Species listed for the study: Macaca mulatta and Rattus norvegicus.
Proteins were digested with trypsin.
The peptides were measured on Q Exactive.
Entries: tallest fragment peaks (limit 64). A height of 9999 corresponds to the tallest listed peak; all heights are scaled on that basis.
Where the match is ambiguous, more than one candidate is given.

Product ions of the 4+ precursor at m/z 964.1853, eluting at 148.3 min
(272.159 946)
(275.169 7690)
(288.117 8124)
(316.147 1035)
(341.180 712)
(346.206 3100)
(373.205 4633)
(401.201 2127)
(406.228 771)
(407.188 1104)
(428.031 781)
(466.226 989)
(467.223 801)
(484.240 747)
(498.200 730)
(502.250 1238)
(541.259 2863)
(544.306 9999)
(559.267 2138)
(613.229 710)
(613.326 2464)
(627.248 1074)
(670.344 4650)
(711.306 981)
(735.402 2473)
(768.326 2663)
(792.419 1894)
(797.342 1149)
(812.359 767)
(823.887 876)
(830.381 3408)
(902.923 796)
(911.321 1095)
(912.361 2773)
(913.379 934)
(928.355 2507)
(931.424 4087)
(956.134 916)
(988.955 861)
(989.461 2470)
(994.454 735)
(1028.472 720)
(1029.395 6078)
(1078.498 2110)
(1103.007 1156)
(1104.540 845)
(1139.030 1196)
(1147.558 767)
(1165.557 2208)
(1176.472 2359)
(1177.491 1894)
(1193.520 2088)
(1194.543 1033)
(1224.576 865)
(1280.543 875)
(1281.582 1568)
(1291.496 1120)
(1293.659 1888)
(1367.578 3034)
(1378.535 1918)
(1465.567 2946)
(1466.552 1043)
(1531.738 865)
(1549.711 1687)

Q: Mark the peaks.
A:
272.159 → internal GIT
275.169 → y3
288.117 → b3
316.147 → internal DSL
341.180 → internal PTAA
346.206 → y4
373.205 → a4
401.201 → b4
407.188 → internal PPPD
484.240 → b5-H2O
498.200 → internal PMGPD
502.250 → b5
541.259 → b6-H2O
544.306 → y6
559.267 → b6
613.229 → internal PMGPDD
613.326 → y7-H3PO4
670.344 → y8-H3PO4
711.306 → y7
768.326 → y8
830.381 → y9-H3PO4
911.321 → y9-NH3
928.355 → y9
931.424 → y10-H3PO4
988.955 → b20^2
1029.395 → y10
1078.498 → y11-H3PO4
1103.007 → b22^2
1147.558 → b12-H2O
1165.557 → b12
1176.472 → y11
1193.520 → y12-H3PO4
1280.543 → y13-H3PO4
1291.496 → y12
1293.659 → b13
1367.578 → y14-H3PO4
1378.535 → y13
1465.567 → y14

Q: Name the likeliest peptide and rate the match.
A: TEGITGPPPDSLKPMGPDDAIDALSSDFTC[Carbamidomethyl]GS[Phospho]PTAAGK [0.99]

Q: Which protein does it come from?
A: Calpastatin (CAST, F6WXA7, Macaca mulatta), residues 304 to 341; it is shared, with other genes numbering 1.

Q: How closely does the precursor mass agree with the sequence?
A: Against the calculated m/z of 964.1851, the error is +0.3 ppm.